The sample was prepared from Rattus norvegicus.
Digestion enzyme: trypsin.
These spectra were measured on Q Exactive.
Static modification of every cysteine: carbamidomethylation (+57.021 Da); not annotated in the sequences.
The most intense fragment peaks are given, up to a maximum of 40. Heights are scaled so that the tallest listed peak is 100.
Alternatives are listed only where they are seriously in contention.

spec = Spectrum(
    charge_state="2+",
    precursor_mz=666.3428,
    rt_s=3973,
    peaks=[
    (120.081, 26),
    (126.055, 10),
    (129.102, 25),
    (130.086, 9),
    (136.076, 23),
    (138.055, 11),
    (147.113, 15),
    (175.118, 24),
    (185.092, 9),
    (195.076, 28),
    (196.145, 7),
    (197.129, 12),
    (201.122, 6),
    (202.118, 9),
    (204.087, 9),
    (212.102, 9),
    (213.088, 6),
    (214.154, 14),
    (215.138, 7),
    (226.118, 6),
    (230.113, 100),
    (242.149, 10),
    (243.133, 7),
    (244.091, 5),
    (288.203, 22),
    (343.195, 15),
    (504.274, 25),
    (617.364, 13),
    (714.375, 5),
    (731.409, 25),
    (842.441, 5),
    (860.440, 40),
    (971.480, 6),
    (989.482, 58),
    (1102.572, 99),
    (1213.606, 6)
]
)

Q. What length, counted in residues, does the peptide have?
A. 11 residues long.

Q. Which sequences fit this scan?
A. TQLEENISELR (confidence 99%)

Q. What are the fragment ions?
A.
230.11  b2
1102.57  y9
989.48  y8
860.44  y7
731.41  y6
504.27  y4
175.12  y1
288.20  y2
343.20  b3
214.15  int. QL-CO
617.36  y5
242.15  int. QL
202.12  a2
212.10  b2-H2O
215.14  int. LE-CO
243.13  int. LE
971.48  y8-H2O
213.09  b2-NH3
201.12  int. IS
1213.61  y10-NH3
714.38  y6-NH3
842.44  y7-H2O
244.09  int. EN

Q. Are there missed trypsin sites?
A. None present.

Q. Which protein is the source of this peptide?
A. MICOS complex subunit (Apoo, M0R7V3), residues 58 to 68.

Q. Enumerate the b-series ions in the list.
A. b2 and b3.